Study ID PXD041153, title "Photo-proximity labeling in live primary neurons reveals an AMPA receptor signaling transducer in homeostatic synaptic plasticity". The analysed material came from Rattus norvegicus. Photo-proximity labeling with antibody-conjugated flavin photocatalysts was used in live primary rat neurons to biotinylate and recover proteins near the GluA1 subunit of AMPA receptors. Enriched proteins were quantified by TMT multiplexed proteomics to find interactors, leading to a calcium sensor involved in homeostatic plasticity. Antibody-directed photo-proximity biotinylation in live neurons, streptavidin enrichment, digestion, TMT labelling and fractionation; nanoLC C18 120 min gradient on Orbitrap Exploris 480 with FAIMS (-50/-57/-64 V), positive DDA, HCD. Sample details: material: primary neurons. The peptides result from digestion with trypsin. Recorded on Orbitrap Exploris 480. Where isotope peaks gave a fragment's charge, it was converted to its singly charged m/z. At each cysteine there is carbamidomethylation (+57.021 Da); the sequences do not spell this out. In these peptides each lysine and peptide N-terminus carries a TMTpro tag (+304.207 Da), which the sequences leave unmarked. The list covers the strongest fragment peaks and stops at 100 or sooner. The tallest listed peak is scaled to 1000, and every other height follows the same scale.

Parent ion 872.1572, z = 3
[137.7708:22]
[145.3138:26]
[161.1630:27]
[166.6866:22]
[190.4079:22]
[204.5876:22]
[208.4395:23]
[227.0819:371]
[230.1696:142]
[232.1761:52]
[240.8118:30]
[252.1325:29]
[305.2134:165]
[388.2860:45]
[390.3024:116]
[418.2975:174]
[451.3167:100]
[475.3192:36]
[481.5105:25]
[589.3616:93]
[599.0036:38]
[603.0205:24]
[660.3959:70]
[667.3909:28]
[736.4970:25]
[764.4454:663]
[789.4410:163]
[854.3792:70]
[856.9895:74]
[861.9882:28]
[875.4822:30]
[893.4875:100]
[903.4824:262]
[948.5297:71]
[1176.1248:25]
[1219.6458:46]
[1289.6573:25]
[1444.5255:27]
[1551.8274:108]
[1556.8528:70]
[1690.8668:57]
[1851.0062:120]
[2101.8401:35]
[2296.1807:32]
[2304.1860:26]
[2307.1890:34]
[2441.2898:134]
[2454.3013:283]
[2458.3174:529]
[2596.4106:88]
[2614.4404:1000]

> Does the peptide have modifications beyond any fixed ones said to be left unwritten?
Modifications to report: none.

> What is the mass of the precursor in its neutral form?
Neutral mass: 2613.450 Da; formula: (m/z − 1.00728) × 3.

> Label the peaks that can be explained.
451.3167: y1 +K
667.3909: y3 +SE
764.4454: y4 +P
893.4875: y5 +E
418.2975: b1 +I
475.3192: b2 +G
589.3616: b3 +N
660.3959: b4 +A
789.4410: b5 +E
903.4824: b6 +N
1289.6573: b10
1851.0062: b12 +KE
875.4822: y5-H2O
390.3024: a1
2614.4404: p
948.5297: int. PSTTKE
305.2134: tag ion

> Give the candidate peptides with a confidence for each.
1. IGNAENPSTTKEPSEK, 99%

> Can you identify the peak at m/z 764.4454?
m/z 764.4454: y4, the last 4 residues (PSEK), charge 1+.